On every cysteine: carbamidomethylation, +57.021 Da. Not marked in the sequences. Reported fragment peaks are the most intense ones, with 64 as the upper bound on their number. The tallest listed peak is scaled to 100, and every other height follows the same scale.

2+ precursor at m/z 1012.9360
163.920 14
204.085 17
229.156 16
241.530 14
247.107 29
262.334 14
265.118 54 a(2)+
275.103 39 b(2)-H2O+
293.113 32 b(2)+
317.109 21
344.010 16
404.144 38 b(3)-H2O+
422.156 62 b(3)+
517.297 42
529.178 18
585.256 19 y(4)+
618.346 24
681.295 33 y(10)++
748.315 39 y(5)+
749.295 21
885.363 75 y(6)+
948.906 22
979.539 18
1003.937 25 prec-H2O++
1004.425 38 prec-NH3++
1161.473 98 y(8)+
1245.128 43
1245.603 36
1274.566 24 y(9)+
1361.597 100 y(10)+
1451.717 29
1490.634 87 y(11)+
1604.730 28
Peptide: EYELESLFEHYCYSR
Probability correct: 99%
Modifications: only the fixed ones | Formula: C91H125N21O30S | Theoretical neutral mass: 2023.8622 Da | Precursor mass error: -2.3 ppm | Bonds covered: 9 of 14 | Protein: Xaa-Pro dipeptidase (PEPD, P12955) | Position in protein: 219-233 | Taxon: Homo sapiens | Precursor neutral mass: 2023.857 Da | Order taken from the database: E1-Y2, F8-E9, C12-R15
Likely interfering peptide: SGGDETPSQSSDISHVLETETIFTPSSVK [z=3] - b(4)+ 317.109, y(5)+ 517.297, y(6)+ 618.346, y(9)+ 979.539

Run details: This sample is of Homo sapiens origin. Experimental condition: material: retinal pigment epithelium, organelle-enriched fraction; clinical group: early AMD (Minnesota Grading System stage 2). For digestion, trypsin was used. MS instrument: Orbitrap Fusion Lumos.